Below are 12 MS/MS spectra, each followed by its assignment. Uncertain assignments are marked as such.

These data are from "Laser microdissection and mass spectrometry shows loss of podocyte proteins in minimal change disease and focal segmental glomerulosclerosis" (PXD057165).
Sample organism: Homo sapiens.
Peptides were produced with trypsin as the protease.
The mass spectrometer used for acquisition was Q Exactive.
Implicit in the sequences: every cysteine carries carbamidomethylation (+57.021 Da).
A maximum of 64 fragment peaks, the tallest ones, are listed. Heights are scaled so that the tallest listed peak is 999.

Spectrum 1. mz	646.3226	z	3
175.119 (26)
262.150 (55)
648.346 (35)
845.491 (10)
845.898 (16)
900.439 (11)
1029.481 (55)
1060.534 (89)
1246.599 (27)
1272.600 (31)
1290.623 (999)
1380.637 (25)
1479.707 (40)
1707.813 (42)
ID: TKEVVCTNCPTGTTGK(+28.03)R
Confidence: 0.35
Alternative assignments: something unlisted (0.65)
Interpreted peaks:
175.119 y(1)
845.491 y(8)
1380.637 y(12)
1479.707 y(13)
1707.813 y(15)
845.898 y(15)-NH3 2+

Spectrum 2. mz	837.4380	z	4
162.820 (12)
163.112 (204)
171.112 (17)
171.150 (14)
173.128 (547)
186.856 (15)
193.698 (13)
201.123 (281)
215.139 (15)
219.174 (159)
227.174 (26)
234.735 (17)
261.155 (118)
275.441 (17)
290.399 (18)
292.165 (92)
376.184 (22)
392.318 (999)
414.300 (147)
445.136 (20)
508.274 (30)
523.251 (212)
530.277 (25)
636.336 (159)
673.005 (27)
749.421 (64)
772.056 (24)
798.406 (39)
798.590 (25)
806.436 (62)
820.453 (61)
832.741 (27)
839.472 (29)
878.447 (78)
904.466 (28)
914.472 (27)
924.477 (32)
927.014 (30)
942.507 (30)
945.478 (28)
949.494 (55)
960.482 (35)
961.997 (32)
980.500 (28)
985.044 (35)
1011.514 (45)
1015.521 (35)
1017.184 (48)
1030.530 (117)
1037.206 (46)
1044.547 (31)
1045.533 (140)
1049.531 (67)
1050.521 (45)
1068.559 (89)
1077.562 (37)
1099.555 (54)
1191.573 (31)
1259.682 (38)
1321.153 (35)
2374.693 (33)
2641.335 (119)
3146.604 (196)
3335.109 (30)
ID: SIVDYKPNLDLLEQQHQLIQEALIFDNK with a sodium ion in place of a proton (+21.982 Da) (unlocalised)
Confidence: 0.40
Alternative assignments: something unlisted (0.60)
Interpreted peaks:
261.155 y(2)
376.184 y(3)
523.251 y(4)
636.336 y(5)
749.421 y(6)
820.453 y(7)
949.494 y(8)
1077.562 y(9)
2641.335 y(22)
3146.604 y(26)
1049.531 y(26) 3+
201.123 b(2)
904.466 b(23) 3+
530.277 y(9)-H2O 2+
173.128 a(2)

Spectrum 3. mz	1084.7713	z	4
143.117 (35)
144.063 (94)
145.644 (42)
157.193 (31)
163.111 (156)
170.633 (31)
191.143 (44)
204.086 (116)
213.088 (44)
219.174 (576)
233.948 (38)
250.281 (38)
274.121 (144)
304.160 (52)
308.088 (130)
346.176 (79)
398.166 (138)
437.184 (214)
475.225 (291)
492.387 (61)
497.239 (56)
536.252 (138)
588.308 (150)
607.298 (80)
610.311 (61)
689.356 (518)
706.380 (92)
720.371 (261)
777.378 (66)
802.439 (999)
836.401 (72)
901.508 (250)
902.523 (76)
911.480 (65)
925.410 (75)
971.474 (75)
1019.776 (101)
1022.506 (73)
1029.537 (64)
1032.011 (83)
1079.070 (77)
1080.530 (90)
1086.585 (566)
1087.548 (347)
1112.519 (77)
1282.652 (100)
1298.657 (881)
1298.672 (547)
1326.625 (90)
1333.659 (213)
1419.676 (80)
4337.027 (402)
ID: no confident match

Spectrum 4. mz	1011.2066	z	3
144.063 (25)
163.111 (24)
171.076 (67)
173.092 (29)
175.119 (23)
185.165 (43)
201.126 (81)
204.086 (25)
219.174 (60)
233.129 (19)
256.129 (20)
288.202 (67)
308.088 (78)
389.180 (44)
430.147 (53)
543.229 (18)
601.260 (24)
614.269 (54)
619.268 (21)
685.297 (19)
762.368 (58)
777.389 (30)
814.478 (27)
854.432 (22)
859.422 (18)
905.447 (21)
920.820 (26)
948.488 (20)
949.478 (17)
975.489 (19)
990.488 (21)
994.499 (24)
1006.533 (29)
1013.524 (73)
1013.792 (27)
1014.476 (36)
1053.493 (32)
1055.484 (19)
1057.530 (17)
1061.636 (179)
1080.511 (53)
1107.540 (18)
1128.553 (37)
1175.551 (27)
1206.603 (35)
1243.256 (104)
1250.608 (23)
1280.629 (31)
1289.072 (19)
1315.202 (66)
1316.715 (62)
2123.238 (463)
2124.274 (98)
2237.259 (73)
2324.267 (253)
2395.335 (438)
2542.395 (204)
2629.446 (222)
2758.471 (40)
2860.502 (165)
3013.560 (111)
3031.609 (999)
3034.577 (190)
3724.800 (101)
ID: TATESFASDPILYRPVAVALDTK(+14.02)GPEIR
Confidence: 0.25
Alternative assignments: TATESFASDPILYRPVAVALDTKGPE(+14.02)IR (0.10); something unlisted (0.65)
The doubt is over which residue is modified.
Interpreted peaks (top candidate):
175.119 y(1)
288.202 y(2)
814.478 y(7)
1061.636 y(19) 2+
2237.259 y(20)
2324.267 y(21)
2395.335 y(22)
2542.395 y(23)
2629.446 y(24)
1315.202 y(24) 2+
2758.471 y(25)
173.092 b(2)
256.129 b(3)-H2O
619.268 b(6)-H2O
3031.609 parent

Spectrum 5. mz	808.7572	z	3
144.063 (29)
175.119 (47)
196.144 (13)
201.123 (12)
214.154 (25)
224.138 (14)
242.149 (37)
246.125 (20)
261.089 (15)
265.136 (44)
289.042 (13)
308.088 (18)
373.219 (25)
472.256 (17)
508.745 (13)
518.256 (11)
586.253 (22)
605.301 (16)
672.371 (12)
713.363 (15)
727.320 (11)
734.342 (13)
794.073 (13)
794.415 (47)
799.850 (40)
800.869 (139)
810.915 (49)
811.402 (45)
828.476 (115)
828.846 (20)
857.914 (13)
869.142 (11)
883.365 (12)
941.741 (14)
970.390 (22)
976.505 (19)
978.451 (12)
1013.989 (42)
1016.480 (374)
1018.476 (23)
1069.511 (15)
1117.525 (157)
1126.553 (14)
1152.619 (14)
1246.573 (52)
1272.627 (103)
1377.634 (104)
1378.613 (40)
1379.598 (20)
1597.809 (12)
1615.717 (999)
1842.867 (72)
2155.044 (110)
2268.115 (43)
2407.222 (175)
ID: K(+28.03)IQALQQQADEAEDRAQGLQR
Confidence: 0.70
Alternative assignments: (+28.03)-KIQALQQQADEAEDRAQGLQR (0.15); something unlisted (0.15)
The doubt is over which residue is modified.
Protein's organism: Homo sapiens
Interpreted peaks (top candidate):
175.119 y(1)
672.371 y(6)
828.476 y(7)
472.256 y(8) 2+
1272.627 y(11)
857.914 y(15) 2+
1842.867 y(16)
1013.989 y(18) 2+
2155.044 y(19)
2268.115 y(20)
1152.619 b(10)
976.505 b(17) 2+
1126.553 y(10)-NH3
1069.511 y(19)-NH3 2+

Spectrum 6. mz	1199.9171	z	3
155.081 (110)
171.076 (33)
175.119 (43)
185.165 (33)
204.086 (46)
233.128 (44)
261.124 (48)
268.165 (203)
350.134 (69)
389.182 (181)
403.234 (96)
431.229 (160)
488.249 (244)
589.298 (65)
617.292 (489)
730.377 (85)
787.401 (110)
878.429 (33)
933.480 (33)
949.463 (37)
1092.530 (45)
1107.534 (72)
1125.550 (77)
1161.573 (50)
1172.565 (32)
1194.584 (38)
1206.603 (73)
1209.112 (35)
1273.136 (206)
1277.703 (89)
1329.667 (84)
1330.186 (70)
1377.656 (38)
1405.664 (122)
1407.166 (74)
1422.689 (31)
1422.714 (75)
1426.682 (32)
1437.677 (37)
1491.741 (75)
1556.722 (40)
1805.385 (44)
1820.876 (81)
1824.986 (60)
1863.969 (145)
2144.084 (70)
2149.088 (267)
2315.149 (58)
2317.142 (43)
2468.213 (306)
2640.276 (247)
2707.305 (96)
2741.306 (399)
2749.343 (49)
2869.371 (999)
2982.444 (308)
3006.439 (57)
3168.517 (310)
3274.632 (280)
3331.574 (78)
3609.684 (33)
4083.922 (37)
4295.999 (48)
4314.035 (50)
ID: GGPPPPMGRGAPPPGM(+15.99)MGPPPGMRPPMGPPMGIPPGR via the M+1 peak
Confidence: 0.25
Alternative assignments: something unlisted (0.75)
Interpreted peaks:
175.119 y(1)
1206.603 y(12)
730.377 y(14) 2+
1161.573 y(35) 3+
488.249 b(11) 2+
1092.530 y(11)-NH3
787.401 y(15)-NH3 2+
1426.682 b(30)-H2O 2+

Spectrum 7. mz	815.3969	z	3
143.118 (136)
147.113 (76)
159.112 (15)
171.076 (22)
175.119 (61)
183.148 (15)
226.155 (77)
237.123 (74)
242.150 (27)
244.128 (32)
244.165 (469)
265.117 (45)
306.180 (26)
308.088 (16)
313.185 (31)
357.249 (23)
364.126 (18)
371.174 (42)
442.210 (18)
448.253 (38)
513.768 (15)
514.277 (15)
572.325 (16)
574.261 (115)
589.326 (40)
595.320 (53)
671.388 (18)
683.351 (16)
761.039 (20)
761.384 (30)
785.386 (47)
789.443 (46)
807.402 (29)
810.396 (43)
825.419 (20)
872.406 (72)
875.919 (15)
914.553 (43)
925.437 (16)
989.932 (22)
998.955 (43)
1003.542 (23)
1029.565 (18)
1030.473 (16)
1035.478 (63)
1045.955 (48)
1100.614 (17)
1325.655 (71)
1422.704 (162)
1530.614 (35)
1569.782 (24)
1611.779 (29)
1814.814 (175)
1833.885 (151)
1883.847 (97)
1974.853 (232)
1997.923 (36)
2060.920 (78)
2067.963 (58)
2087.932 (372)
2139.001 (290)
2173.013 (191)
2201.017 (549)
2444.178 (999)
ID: YK(+14.02)AAFTECCQAADK(+14.02)AACLLPK
Confidence: 0.85
Alternative assignments: something unlisted (0.15)
Precursor error: -0.4 ppm; Bond coverage: 15 of 20; Protein's organism: Homo sapiens
Interpreted peaks:
147.113 y(1)
244.165 y(2)
357.249 y(3)
914.553 y(8)
1029.565 y(9)
1100.614 y(10)
810.396 y(14) 2+
925.437 y(16) 2+
998.955 y(17) 2+
2067.963 y(18)
2139.001 y(19)
761.039 y(20) 3+
306.180 b(2)
448.253 b(4)
595.320 b(5)
825.419 b(7)
1530.614 b(13)
872.406 b(15) 2+
1814.814 b(16)
1974.853 b(17)
2087.932 b(18)
2201.017 b(19)
226.155 y(2)-H2O
807.402 b(7)-H2O
1035.478 b(18)-H2O 2+
2173.013 a(19)
2444.178 parent

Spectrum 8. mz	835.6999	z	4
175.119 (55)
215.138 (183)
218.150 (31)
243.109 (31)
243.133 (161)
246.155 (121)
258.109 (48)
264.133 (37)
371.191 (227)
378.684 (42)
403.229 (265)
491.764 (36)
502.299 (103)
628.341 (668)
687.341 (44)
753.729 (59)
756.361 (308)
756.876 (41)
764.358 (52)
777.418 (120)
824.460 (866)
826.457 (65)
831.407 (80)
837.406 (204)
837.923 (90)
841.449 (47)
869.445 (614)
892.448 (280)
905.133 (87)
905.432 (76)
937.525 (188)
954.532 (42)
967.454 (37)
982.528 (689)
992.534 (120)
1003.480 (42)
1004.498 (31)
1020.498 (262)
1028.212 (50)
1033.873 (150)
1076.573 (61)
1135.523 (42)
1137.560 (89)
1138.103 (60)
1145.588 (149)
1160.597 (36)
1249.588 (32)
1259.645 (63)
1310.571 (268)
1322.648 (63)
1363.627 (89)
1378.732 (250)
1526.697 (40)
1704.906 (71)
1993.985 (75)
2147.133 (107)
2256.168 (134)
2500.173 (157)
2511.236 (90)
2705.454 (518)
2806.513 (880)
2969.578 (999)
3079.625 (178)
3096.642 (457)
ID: LEQYTSAIEGTK(+14.02)SAK(+14.02)PTKPAASDLPVPAEGVR
Confidence: 0.15
Alternative assignments: LEQYTSAIE(+14.02)GTK(+14.02)SAKPTKPAASDLPVPAEGVR (0.05); LEQYTSAIE(+14.02)GTKSAK(+14.02)PTKPAASDLPVPAEGVR (0.05); something unlisted (0.75)
The doubt is over which residue is modified.
Interpreted peaks (top candidate):
175.119 y(1)
628.341 y(6)
824.460 y(8)
1378.732 y(14)
1704.906 y(17)
2705.454 y(27)
2806.513 y(28)
2969.578 y(29)
243.133 b(2)
371.191 b(3)
3079.625 y(30)-H2O
215.138 a(2)
258.109 internal-EQ

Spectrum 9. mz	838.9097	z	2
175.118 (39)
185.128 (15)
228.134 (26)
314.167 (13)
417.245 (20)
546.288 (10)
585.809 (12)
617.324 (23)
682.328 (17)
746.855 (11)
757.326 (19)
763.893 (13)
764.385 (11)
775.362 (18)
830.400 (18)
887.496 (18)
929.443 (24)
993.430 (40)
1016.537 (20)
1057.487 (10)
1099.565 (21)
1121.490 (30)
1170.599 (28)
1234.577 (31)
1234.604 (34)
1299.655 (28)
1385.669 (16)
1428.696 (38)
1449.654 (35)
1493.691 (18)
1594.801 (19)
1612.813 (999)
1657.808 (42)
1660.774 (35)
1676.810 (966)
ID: ALEEAM(+15.99)EQK(+14.02)AELER
Confidence: 0.40
Alternative assignments: something unlisted (0.60)
Interpreted peaks:
175.118 y(1)
417.245 y(3)
546.288 y(4)
617.324 y(5)
887.496 y(7)
1016.537 y(8)
1234.604 y(10)
682.328 y(11) 2+
746.855 y(12) 2+
185.128 b(2)
314.167 b(3)
1099.565 y(9)-CH4SO
1299.655 y(11)-CH4SO
1428.696 y(12)-CH4SO
830.400 parent-NH3 2+
1676.810 parent

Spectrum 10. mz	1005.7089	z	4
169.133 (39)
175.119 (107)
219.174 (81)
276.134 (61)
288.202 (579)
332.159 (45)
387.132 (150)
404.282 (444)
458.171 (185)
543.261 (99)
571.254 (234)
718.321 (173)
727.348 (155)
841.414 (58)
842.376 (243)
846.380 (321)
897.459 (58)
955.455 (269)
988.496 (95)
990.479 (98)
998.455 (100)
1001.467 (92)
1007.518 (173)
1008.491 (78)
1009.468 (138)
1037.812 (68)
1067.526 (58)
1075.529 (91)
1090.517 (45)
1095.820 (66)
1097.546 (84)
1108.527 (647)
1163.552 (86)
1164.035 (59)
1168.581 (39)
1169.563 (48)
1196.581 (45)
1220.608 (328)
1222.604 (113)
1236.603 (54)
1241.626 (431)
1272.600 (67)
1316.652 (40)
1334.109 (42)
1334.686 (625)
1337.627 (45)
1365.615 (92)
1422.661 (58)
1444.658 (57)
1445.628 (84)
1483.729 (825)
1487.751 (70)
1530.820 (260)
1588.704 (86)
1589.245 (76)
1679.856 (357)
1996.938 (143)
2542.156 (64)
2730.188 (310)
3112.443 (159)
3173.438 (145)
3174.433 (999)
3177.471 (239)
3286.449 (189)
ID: CPEALFQPSFLGM(+15.99)ESCGIHE(+14.02)TTFNSIMKCDVDIR
Confidence: 0.15
Alternative assignments: CPEALFQPSFLGMESCGIHETTFNSIM(+15.99)K(+14.02)CDVDIR (0.10); something unlisted (0.75)
The doubt is over which residue is modified.
Interpreted peaks (top candidate):
175.119 y(1)
288.202 y(2)
1236.603 y(10)
990.479 y(16) 2+
1075.529 y(18) 2+
2730.188 y(23)
1365.615 y(23) 2+
3174.433 y(27)
387.132 b(3)
458.171 b(4)
571.254 b(5)
718.321 b(6)
846.380 b(7)
841.414 y(14)-H2O 2+
1272.600 b(11)-H2O
543.261 a(5)
332.159 internal-PSF

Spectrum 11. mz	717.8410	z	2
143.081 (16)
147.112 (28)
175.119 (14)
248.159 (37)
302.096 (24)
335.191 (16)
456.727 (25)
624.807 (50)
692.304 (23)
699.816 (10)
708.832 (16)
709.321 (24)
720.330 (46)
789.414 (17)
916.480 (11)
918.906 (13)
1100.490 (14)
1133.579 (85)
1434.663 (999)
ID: ADDLGK(+14.02)GGNEESTK
Confidence: 0.20
Alternative assignments: ADDLGKGGNEE(+14.02)STK (0.05); ADDLGKGGNE(+14.02)ESTK (0.05); something unlisted (0.70)
The doubt is over which residue is modified.
Interpreted peaks (top candidate):
147.112 y(1)
248.159 y(2)
335.191 y(3)
1133.579 y(11)
624.807 y(12) 2+
302.096 b(3)
1100.490 b(11)
708.832 parent-H2O 2+
709.321 parent-NH3 2+
1434.663 parent

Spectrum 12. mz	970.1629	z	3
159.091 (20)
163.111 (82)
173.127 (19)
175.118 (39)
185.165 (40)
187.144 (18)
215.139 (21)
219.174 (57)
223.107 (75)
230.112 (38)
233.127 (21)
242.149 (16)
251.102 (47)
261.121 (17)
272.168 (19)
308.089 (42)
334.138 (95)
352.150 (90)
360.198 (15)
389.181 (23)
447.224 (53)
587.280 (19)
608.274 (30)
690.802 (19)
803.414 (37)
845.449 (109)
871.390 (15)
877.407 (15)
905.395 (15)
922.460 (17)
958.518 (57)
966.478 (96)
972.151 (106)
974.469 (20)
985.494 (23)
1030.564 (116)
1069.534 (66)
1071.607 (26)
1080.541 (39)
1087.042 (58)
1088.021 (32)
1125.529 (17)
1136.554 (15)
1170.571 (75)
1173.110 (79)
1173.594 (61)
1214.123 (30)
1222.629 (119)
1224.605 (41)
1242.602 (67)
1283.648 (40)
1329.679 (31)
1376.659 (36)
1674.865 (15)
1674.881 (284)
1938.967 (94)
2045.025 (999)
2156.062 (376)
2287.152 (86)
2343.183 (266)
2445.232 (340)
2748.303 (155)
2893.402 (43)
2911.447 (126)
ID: SYTITGLQPGTDYK(+28.03)IYLYTLNDNAR
Confidence: 0.85
Alternative assignments: something unlisted (0.15)
Precursor error: +0.5 ppm; Bond coverage: 12 of 24; Protein's organism: Homo sapiens
Interpreted peaks:
175.118 y(1)
360.198 y(3)
803.414 y(7)
966.478 y(8)
1242.602 y(10)
1674.881 y(13)
2045.025 y(17)
1087.042 y(18) 2+
2343.183 y(20)
1222.629 y(21) 2+
1329.679 y(23) 2+
251.102 b(2)
352.150 b(3)
1224.605 y(10)-H2O
2156.062 y(18)-NH3
1214.123 y(21)-NH3 2+
334.138 b(3)-H2O
447.224 b(4)-H2O
223.107 a(2)
187.144 internal-TI-CO
215.139 internal-TI
242.149 internal-LQ